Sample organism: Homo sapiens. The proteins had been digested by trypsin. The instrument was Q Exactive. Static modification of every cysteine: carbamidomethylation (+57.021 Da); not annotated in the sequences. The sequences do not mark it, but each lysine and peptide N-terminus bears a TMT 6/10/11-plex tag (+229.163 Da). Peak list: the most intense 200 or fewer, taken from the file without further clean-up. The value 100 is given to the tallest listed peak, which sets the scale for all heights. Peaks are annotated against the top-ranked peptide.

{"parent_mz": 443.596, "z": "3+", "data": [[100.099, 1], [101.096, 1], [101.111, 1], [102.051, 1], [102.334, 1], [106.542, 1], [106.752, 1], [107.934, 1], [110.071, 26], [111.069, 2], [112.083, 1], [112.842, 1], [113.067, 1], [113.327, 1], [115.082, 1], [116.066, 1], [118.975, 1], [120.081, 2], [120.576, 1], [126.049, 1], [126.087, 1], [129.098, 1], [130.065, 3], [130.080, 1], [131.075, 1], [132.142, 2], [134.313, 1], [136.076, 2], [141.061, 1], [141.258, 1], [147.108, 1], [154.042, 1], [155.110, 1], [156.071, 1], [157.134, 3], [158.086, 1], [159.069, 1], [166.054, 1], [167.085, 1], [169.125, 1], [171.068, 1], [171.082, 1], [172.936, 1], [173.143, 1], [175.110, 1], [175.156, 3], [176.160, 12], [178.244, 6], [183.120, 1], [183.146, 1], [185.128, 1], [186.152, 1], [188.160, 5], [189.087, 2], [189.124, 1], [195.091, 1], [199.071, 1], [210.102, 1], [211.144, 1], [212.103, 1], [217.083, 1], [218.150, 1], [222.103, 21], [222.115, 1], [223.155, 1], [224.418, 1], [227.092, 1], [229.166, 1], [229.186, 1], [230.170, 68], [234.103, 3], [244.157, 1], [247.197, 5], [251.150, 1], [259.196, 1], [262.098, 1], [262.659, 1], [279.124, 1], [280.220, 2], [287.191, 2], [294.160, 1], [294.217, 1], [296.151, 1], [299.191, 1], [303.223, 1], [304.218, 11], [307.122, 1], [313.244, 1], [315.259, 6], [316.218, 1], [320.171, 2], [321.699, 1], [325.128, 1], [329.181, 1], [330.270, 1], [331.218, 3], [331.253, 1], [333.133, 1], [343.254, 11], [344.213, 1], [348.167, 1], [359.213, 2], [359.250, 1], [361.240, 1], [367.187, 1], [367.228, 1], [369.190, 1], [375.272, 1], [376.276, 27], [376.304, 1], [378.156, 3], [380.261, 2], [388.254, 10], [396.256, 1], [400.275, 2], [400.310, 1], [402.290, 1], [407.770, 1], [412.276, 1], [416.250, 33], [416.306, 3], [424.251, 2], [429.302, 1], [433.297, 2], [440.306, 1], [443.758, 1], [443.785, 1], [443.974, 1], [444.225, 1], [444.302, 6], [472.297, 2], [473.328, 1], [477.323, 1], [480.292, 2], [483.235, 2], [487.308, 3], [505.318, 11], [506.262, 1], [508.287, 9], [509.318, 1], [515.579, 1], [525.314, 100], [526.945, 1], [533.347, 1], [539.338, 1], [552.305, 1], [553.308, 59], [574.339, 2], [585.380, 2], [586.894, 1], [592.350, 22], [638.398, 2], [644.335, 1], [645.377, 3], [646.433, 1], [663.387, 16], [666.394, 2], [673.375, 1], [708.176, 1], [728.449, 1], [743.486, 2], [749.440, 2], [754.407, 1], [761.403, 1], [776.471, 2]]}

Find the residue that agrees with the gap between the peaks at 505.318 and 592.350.
gap=87.032; residue=serine (S); residue mass=87.032

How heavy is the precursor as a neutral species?
(m/z − 1.00728) × 3 = 1327.766 Da.

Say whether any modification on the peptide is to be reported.
Nope.

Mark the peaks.
110.071 = immonium H, 157.134 = internal-LA-CO, 185.128 = internal-LA, 189.087 = internal-SE-CO, 199.071 = internal-SE-H2O, 217.083 = internal-SE, 223.155 = internal-HL-CO, 230.170 = intact tag, 244.157 = y2-H2O^2+, 251.150 = internal-HL, 359.250 = y1-NH3, 376.276 = y1, 388.254 = a1, 416.250 = b1, 487.308 = y2-H2O, 505.318 = y2, 525.314 = a2, 553.308 = b2, 574.339 = y3-H2O, 592.350 = y3, 638.398 = a3, 645.377 = y4-H2O, 663.387 = y4, 666.394 = b3, 776.471 = y5

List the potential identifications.
WHLASEK (confidence 0.99)